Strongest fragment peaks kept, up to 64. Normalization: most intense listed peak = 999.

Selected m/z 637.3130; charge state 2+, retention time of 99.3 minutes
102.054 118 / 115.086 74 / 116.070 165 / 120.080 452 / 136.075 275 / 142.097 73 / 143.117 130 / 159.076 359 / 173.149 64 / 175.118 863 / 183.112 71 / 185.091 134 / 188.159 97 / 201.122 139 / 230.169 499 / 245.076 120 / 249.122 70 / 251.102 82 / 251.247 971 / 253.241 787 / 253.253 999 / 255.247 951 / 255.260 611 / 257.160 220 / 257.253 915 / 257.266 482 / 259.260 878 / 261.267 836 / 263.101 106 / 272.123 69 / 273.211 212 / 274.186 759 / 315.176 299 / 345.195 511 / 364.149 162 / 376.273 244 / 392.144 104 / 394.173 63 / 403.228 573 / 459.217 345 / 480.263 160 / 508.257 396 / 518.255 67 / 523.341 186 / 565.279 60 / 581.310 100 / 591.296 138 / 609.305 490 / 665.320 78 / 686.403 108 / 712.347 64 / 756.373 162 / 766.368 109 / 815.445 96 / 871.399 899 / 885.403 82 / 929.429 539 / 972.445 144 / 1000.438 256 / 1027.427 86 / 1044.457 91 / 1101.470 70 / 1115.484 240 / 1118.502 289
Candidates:
1. (+229.16)-DYTFDEVR (prob. 0.99)
PTMs: a TMT 6/10/11-plex tag on the N-terminus | Elemental formula: C54[13C]4H85N12[15N]O19 | Explained intensity: 41% | Backbone bonds with an ion: 7 of 7 | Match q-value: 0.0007 | From protein: Elongation factor 1 alpha-like protein (MGAL_10B005980, A0A8B6H473) | Order not fixed by the main ion series: none
Ion assignments:
871.399	b5
175.118	y1
274.186	y2
403.228	y3
929.429	y7
345.195	b1
230.169	whole tag
609.305	b3
120.080	imm(F)
508.257	b2
136.075	imm(Y)
1000.438	b6
257.160	y2-17
364.149	int. TFD
756.373	b4
480.263	a2
972.445	a6
591.296	b3-18
102.054	imm(E)
766.368	y6
392.144	int. FDE
581.310	a3
665.320	y5
518.255	y4

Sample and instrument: The sample was prepared from Mytilus galloprovincialis. The sample: material: oocytes; multiplexed conditions: seawater control, DMSO 1.5 M, ethylene glycol 1.5 M, each cryoprotectant with flash freezing or monitored slow freezing; fraction: 1. Digestion protease: trypsin. Acquisition was done on LTQ Orbitrap Elite.